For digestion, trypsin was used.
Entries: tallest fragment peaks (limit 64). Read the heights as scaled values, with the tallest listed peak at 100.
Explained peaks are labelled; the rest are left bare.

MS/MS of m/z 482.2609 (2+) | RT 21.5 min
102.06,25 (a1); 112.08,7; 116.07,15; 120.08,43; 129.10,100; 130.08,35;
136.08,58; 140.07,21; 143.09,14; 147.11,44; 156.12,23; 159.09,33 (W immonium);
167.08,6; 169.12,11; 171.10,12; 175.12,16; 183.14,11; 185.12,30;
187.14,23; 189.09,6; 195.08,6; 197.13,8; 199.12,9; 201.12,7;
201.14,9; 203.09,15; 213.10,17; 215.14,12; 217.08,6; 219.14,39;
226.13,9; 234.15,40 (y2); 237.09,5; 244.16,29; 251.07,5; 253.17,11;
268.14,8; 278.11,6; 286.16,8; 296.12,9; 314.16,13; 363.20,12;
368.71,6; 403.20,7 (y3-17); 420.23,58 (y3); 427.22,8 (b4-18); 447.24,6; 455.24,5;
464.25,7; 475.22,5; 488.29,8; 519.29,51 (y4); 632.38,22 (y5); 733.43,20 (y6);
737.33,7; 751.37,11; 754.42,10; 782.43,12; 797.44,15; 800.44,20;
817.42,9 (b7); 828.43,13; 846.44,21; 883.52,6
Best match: ETTLVWSK (prob. 99%)
PTMs: none
Elemental formula: C44H70N10O14
Precursor error: -0.1 ppm
Intensity explained: 24%
Backbone bonds with an ion: 6 of 7
Residues whose order the peaks leave open: E1-T2